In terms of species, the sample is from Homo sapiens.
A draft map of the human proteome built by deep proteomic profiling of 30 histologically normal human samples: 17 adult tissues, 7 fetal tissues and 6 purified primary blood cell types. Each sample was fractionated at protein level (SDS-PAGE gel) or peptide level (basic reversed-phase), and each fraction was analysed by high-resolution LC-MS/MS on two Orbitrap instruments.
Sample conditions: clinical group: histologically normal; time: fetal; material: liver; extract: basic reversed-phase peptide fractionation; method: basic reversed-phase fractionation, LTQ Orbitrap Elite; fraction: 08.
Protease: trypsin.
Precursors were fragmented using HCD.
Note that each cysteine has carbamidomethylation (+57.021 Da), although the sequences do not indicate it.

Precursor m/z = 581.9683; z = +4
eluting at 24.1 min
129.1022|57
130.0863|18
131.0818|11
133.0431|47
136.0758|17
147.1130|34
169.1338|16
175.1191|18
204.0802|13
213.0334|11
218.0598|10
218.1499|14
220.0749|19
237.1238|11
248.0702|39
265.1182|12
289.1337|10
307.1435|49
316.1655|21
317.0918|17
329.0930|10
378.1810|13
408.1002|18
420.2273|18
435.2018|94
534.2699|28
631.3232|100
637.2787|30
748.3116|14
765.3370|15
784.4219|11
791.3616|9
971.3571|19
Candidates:
* (ac)-CTSCKKCCCSCCPVGCAK (fairly high)
PTMs: acetylation on the N-terminus
Chemical formula: C85H145N29O31S8
Precursor error: +0.6 ppm
Bonds covered: 7 of 17
Species: Homo sapiens
Residues whose order the peaks leave open: C1-C11
Explained peaks: 129.1022: y1-H2O, 130.0863: y1-NH3, 133.0431: C(cam) immonium, 147.1130: y1, 218.0598: int. GC, 218.1499: y2, 220.0749: int. SC-CO, 248.0702: int. SC, 289.1337: int. CK, 316.1655: y6++, 378.1810: y3, 408.1002: int. CCS, 435.2018: y4, 534.2699: y5, 631.3232: y6, 791.3616: y7